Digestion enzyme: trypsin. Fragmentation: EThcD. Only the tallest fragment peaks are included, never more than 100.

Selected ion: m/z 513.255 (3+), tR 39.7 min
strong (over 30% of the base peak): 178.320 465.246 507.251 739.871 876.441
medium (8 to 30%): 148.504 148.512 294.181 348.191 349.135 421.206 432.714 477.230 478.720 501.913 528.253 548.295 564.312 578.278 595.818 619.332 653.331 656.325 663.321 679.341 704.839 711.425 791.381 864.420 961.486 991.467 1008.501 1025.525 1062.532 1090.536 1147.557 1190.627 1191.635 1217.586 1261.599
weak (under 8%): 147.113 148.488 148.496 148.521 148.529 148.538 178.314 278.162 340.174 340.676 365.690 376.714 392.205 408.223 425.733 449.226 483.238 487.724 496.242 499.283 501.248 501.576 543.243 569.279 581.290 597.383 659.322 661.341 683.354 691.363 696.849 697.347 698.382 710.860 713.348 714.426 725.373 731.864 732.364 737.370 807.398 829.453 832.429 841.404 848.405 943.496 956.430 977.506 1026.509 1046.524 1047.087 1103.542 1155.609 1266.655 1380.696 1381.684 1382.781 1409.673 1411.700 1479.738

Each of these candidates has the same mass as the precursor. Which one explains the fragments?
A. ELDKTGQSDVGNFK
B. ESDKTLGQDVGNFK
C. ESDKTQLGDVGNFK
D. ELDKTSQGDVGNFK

Candidate B, ESDKTLGQDVGNFK. Matches (b, y, c and z ions) = 22 for A, 37 for B, 31 for C and 25 for D.

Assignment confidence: 99%
What each peak is: 147.113 y1 | 278.162 z2 | 294.181 y2 | 340.174 y6++ | 349.135 c3 | 392.205 z3 | 408.223 y3 | 421.206 b8-H2O++ | 432.714 y8++ | 449.226 z4 | 465.246 y4 | 477.230 c4 | 478.720 b9-H2O++ | 487.724 b9++ | 496.242 c9++ | 507.251 precursor-H2O+++ | 528.253 b10-H2O++ | 543.243 b5-H2O | 548.295 z5 | 564.312 y5 | 578.278 c5 | 595.818 z11++ | 653.331 z12++ | 656.325 b6-H2O | 661.341 y12++ | 663.321 z6 | 679.341 y6 | 691.363 c6 | 696.849 z13++ | 697.347 z13++ M+1 | 704.839 c13++ | 713.348 b7-H2O | 791.381 z7 | 807.398 y7 | 841.404 b8-H2O | 848.405 z8 | 864.420 y8 | 876.441 c8 | 956.430 b9-H2O | 961.486 z9 | 977.506 y9 | 991.467 c9 | 1062.532 z10 | 1090.536 c10 | 1147.557 c11 | 1190.627 z11 | 1191.635 z11+H | 1261.599 c12